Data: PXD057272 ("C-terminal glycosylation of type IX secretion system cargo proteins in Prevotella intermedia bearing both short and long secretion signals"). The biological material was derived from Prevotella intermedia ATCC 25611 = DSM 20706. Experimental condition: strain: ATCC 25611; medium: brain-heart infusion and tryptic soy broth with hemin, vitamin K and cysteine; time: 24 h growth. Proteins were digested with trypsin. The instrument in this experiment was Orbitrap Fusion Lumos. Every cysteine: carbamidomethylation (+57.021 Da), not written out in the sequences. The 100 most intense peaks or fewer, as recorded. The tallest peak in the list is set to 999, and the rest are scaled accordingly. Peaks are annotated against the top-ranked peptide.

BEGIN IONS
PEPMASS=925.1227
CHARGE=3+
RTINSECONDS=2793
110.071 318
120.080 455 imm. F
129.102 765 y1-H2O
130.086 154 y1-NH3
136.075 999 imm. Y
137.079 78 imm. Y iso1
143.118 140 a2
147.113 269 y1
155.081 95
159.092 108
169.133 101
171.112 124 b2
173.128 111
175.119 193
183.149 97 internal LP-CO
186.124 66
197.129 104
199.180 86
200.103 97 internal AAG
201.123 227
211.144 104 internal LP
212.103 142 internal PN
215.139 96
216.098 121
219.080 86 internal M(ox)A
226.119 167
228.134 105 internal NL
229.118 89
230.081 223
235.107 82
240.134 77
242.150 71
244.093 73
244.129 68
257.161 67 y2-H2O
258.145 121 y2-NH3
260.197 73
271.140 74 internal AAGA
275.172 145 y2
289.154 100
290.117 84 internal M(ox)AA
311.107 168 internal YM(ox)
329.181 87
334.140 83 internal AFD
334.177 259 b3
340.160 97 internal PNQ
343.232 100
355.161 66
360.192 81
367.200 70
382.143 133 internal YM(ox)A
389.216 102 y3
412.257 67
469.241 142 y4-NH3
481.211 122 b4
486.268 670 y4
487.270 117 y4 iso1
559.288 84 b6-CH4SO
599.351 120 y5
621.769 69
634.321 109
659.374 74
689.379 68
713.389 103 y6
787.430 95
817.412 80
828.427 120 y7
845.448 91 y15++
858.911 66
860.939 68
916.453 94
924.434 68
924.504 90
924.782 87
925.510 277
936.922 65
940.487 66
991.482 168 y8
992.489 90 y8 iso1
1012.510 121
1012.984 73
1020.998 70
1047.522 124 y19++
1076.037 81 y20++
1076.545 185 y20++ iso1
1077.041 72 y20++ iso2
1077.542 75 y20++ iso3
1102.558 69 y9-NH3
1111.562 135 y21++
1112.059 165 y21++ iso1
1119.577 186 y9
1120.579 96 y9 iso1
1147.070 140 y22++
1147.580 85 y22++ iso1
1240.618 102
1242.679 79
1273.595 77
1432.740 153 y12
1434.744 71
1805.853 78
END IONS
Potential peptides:
  GLYM(ox)AAGAAFDSGIEAIKYDNLPNQK 0.99
Modified residues: oxidation on M4
Chemical formula: C123H189N31O40S
Precursor mass error: +1.2 ppm
Explained intensity: 62%
Bond coverage: 17 of 25
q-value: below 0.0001
Observed mass: 2772.346 Da